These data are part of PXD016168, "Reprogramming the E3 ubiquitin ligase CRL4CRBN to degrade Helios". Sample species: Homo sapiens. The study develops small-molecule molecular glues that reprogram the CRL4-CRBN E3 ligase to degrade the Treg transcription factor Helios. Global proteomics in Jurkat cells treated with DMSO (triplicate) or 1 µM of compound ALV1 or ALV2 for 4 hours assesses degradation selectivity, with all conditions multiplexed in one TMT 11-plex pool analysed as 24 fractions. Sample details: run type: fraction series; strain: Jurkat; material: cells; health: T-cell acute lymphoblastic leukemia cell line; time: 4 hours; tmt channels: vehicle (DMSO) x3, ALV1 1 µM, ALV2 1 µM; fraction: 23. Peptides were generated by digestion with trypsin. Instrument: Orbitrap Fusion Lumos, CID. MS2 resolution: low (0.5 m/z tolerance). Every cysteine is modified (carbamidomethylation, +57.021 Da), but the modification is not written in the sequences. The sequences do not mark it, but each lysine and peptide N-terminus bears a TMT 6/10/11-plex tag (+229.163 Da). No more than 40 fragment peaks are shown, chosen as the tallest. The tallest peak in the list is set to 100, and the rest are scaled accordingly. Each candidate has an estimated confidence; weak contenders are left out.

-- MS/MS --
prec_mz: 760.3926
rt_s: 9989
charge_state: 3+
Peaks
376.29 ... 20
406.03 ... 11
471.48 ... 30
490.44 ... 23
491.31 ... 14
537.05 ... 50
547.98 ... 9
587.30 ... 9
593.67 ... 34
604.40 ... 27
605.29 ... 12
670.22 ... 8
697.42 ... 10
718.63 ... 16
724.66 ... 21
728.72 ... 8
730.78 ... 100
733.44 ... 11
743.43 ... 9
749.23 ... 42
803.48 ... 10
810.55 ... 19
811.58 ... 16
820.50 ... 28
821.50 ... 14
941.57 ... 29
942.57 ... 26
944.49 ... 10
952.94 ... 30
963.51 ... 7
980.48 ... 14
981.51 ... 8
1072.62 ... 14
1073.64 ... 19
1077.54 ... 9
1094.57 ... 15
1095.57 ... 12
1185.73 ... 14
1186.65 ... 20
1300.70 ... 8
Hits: {"QPELLMMLNCSENNK": 0.99}
Formula: C90[13C]8H165N23[15N]2O30S3
Calculated monoisotopic mass: 2278.1525 Da
Mass error: +1.5 ppm
Bond coverage: 11 of 14
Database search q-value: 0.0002
Protein match: Kinesin-like protein KIF11 (KIF11, P52732)
Residues: 955-969
Neutral mass: 2278.156 Da
Order taken from the database: Q1-L4
Peak assignments: [(376.29, "y1"), (490.44, "y2"), (604.40, "y3"), (733.44, "y4"), (820.50, "y5"), (980.48, "y6"), (1094.57, "y7"), (547.98, "y7^2"), (670.22, "y9^2"), (697.42, "b4"), (810.55, "b5"), (406.03, "b5^2"), (941.57, "b6"), (471.48, "b6^2"), (1072.62, "b7"), (537.05, "b7^2"), (1185.73, "b8"), (593.67, "b8^2"), (730.78, "b10^2"), (952.94, "b14^2"), (587.30, "y3-NH3"), (803.48, "y5-NH3"), (963.51, "y6-NH3"), (1077.54, "y7-NH3"), (605.29, "y3 iso1"), (821.50, "y5 iso1"), (981.51, "y6 iso1"), (1095.57, "y7 iso1")]